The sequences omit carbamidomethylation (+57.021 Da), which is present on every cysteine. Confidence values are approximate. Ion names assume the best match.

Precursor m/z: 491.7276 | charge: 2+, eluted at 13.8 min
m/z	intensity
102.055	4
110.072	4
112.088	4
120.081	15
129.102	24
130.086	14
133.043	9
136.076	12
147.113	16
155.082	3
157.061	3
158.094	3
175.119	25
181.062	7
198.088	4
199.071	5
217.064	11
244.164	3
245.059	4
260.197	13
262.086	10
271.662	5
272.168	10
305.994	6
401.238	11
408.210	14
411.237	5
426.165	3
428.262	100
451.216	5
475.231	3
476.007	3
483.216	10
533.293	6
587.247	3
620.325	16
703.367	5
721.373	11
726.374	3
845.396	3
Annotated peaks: 147.113 (y1); 260.197 (y2); 533.293 (y5); 620.325 (y6); 721.373 (y7); 262.086 (b2); 129.102 (y1-H2O); 130.086 (y1-NH3); 703.367 (y7-H2O); 198.088 (b2-CH4SO); 245.059 (b2-NH3); 483.216 (precursor-NH3 2+); 102.055 (E immonium)
Top candidate: M(ox)NTSGSEIK [0.99]
Formula: C38H67N11O17S
Monoisotopic mass: 981.4437 Da
Precursor mass error: -3.1 ppm
Cleavages seen: 5 of 8
Protein's organism: Clostridioides difficile
Residues the ladder does not order: M1-N2, G5-E7

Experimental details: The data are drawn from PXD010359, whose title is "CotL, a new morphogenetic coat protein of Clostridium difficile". Species: Clostridioides difficile 630. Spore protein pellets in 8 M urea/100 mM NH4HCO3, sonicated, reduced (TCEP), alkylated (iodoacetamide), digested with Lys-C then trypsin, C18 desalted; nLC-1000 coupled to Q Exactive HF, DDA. Conditions of this sample: strain: 630; material: spores; extract: total spore proteins, urea 8 M. Digested with trypsin. These are HCD spectra acquired on Q Exactive HF.